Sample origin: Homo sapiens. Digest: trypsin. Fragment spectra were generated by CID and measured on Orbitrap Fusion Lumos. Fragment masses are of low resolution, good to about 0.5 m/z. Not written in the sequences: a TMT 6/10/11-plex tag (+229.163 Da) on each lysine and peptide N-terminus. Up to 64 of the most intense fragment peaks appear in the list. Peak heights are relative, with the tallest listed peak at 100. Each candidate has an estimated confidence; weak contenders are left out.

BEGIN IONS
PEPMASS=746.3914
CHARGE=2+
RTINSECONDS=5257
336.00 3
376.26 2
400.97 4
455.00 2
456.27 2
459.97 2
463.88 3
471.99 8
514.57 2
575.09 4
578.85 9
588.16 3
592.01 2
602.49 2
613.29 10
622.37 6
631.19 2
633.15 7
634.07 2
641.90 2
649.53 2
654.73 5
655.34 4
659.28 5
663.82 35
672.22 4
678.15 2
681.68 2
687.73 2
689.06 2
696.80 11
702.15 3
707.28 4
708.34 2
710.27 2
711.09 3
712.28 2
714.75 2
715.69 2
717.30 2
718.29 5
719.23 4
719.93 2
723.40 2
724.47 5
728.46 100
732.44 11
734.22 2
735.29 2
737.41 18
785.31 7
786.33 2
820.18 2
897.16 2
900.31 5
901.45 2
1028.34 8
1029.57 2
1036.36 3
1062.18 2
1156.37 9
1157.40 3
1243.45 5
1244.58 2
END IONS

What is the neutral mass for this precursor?
(m/z − 1.00728) × 2 = 1490.768 Da.

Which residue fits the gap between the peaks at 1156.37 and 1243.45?
For a gap of 87.08, the match is serine (S), with residue mass 87.03.

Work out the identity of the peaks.
336.00 → y3+ +STE
463.88 → y4+ +Q
1036.36 → y9+
456.27 → b2+ +LL
672.22 → b4+ +SE
785.31 → b5+ +L
900.31 → b6+ +D
1028.34 → b7+ +Q
1156.37 → b8+ +Q
1243.45 → b9+ +S
575.09 → y5-NH3+
737.41 → parent-H2O++
786.33 → b5+ 13C
901.45 → b6+ 13C
1157.40 → b8+ 13C
1244.58 → b9+ 13C

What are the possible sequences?
1. LLSELDQQSTE: 0.99

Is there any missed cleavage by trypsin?
Zero missed sites.